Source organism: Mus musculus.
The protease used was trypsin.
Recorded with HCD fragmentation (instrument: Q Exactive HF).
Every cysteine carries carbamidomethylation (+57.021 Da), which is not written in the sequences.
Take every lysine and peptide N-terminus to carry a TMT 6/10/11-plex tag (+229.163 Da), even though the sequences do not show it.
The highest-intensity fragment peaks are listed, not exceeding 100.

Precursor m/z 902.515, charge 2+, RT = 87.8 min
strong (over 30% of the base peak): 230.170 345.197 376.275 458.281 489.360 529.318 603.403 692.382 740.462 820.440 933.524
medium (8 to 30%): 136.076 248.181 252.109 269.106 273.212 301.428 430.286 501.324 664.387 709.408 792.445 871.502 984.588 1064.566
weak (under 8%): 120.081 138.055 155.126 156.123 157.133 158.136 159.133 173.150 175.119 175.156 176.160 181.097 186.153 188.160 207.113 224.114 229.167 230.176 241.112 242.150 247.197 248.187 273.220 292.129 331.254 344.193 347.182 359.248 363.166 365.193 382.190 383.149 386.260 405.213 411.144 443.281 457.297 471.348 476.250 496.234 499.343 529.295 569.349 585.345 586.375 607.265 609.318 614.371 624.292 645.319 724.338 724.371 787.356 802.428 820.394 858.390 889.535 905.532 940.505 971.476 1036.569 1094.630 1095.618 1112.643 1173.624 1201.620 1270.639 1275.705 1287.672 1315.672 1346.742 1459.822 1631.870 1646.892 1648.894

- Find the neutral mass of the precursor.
  Neutral mass: 1803.015 Da; formula: (m/z − 1.00728) × 2.

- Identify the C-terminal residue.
  Lysine (K)

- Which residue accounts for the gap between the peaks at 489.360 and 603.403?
  That is a gap of 114.043, so it matches asparagine (N) (residue mass 114.043).

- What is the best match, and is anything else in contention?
  DIAYQLMHNIK
ID confidence: near certain, 99%

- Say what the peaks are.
  Imm-Y (136.076), internal HN-CO (224.114), cleaved tag (230.170), internal MH-CO (241.112), internal QL (242.150), internal HN (252.109), internal MH (269.106), internal YQ (292.129), b1 (345.197), y1-NH3 (359.248), internal AYQ (363.166), internal HNI (365.193), y1 (376.275), internal LMH (382.190), internal MHN (383.149), internal YQL (405.213), a2 (430.286), b2 (458.281), y2-H2O (471.348), internal IAYQ (476.250), y2 (489.360), internal LMHN (496.234), a3 (501.324), b3 (529.318), y3-NH3 (586.375), y3 (603.403), a4 (664.387), b4 (692.382), y4 (740.462), a5 (792.445), b5-H2O (802.428), b5 (820.440), y5 (871.502), a6 (905.532), b6 (933.524), y6 (984.588), a7 (1036.569), b7 (1064.566), y7-NH3 (1095.618), y7 (1112.643), a8 (1173.624), b8 (1201.620), y8 (1275.705), a9 (1287.672), b9 (1315.672), y9 (1346.742), y10 (1459.822)